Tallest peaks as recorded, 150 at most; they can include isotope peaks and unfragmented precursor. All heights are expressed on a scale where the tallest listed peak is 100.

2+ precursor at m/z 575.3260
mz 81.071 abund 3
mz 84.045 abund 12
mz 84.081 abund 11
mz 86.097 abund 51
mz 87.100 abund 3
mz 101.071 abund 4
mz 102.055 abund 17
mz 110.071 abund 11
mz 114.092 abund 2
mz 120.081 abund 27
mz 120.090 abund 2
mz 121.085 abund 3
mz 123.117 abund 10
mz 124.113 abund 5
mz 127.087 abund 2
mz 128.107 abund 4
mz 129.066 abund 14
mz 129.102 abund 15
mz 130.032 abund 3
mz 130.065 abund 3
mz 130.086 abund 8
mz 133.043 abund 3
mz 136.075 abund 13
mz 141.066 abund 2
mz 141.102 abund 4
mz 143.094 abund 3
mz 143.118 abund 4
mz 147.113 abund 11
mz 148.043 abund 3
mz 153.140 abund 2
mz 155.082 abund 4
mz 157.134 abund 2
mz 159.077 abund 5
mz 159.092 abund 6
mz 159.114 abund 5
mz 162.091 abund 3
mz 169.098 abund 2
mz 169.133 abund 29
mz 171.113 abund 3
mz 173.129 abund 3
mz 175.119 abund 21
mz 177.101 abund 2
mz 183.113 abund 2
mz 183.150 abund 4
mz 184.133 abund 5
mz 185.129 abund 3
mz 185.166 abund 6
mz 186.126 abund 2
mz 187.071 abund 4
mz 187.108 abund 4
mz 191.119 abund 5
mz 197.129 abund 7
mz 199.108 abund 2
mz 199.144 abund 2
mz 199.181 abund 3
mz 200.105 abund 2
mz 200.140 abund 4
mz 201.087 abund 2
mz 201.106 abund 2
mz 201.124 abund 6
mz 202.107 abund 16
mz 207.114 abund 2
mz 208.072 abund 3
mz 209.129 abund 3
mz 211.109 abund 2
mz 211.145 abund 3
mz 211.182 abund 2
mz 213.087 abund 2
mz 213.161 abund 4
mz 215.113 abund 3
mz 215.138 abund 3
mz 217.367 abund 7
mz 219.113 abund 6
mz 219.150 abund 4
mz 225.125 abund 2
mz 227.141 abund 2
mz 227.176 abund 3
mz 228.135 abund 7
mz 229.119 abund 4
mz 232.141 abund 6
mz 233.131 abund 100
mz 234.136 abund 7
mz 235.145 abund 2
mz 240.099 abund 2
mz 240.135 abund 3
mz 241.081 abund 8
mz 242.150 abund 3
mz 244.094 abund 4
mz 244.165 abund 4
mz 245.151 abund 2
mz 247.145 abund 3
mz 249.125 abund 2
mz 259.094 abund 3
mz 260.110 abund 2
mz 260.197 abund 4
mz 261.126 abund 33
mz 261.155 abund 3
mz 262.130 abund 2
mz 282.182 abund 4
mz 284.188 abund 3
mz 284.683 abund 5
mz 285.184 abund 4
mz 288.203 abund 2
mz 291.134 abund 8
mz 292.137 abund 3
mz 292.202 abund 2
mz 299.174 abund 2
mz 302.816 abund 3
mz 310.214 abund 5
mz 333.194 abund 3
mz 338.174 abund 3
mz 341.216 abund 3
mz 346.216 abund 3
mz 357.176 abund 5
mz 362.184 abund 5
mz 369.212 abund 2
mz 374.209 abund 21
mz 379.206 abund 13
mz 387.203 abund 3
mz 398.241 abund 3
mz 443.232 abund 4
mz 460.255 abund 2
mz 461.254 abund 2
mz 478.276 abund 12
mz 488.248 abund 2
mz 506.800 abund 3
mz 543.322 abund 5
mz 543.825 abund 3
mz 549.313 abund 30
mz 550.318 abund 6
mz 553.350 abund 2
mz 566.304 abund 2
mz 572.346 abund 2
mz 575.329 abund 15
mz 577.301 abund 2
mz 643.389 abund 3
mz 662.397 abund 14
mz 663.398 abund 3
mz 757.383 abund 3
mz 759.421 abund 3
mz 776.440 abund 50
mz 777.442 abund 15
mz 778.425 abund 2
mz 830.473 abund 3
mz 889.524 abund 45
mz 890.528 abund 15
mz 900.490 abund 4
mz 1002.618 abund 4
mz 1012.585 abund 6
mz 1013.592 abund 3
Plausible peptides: {"M[+15.9949]IINLAVFGR": "99%"}
Mods: oxidation on M1 | Molecular formula: C52H88N14O13S | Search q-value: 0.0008 | From protein: GTPase IMAP family member GIMD1 (Gimd1, E9PW74) | Residues: 7-16 | Protein's organism: Mus musculus | Order not shown by the fragments: M1-I2
Peak annotations: 86.097 immonium L/I | 87.100 immonium L/I iso1 | 120.081 immonium F | 121.085 immonium F iso1 | 143.118 internal AV-CO | 157.134 internal LA-CO | 171.113 internal AV | 175.119 y1 | 185.129 internal LA | 197.129 b2-CH4SO | 199.181 internal II-CO | 200.140 internal IN-CO | 215.113 y2-NH3 | 219.150 internal VF-CO | 227.176 internal II | 228.135 internal IN | 232.141 y2 | 233.131 a2 | 234.136 a2 iso1 | 247.145 internal VF | 261.126 b2 | 262.130 b2 iso1 | 310.214 b3-CH4SO | 341.216 internal IIN | 346.216 a3 | 362.184 y3-NH3 | 374.209 b3 | 379.206 y3 | 398.241 internal NLAV | 460.255 a4 | 461.254 y4-NH3 | 478.276 y4 | 488.248 b4 | 543.322 precursor-CH4SO 2+ | 543.825 precursor-CH4SO 2+ iso1 | 549.313 y5 | 550.318 y5 iso1 | 662.397 y6 | 663.398 y6 iso1 | 776.440 y7 | 777.442 y7 iso1 | 889.524 y8 | 890.528 y8 iso1

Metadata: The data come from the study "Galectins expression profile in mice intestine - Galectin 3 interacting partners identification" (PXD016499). The sample analysed here came from Mus musculus. Conditions of this sample: strain: C57BL/6; material: jejunum enterocytes. Proteins were cut into peptides with trypsin. Fragmentation: HCD.